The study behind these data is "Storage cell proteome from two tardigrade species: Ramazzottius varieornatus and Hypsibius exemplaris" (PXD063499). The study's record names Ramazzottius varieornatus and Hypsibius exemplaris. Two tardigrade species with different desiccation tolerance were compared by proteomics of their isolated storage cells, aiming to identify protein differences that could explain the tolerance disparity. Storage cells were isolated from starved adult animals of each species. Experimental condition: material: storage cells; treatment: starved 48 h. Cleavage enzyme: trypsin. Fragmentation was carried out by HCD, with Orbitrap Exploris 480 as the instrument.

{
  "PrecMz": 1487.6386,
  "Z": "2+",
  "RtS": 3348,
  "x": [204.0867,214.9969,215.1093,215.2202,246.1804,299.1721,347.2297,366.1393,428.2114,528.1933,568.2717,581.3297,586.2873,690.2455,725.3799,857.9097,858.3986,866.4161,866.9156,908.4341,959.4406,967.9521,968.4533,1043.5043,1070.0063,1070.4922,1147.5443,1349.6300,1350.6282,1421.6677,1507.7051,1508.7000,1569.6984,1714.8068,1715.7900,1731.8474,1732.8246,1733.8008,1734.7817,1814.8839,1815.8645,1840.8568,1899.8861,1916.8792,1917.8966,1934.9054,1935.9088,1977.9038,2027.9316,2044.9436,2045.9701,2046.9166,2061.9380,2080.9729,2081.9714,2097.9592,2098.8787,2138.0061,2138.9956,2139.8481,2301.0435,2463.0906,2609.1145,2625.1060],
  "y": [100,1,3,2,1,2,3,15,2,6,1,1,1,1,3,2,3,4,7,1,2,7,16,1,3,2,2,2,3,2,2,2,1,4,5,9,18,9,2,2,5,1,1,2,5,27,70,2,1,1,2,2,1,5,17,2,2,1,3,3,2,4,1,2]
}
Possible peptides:
  LGQESAGSYN[Glycan:HexNAc3Hex3Fuc1]GSSFTVK via the M+1 peak 90%
Modifications: an N-glycan of composition HexNAc3Hex3Fuc1 on N10 | Formula: C122H193N23O62 | Theoretical neutral mass: 2972.2656 Da | Bonds covered: 7 of 16 | From protein: SAHS8 (RvY_02430-1, A0A1D1UJQ1) | Protein positions: 101-117 | Protein's organism: Ramazzottius varieornatus | Measured neutral mass: 2973.263 Da (M+1 peak) | Order not shown by the fragments: L1-Q3, S5-A6, G7-N10, G11-S12, S13-F14, V16-K17
Annotated peaks: 204.0867 is oxonium HexNAc | 246.1804 is y2 | 299.1721 is b3 | 347.2297 is y3 | 366.1393 is oxonium HexHexNAc | 428.2114 is b4 | 528.1933 is oxonium Hex2HexNAc | 568.2717 is b6-H2O | 581.3297 is y5 | 586.2873 is b6 | 725.3799 is y7 | 866.4161 is Y0++ | 866.9156 is Y0++ iso1 | 967.9521 is Y1++ | 968.4533 is Y1++ iso1 | 1731.8474 is Y0 | 1934.9054 is Y1 | 1935.9088 is Y1 iso1 | 2080.9729 is Y1+Fuc | 2081.9714 is Y1+Fuc iso1 | 2138.0061 is Y2 | 2138.9956 is Y2 iso1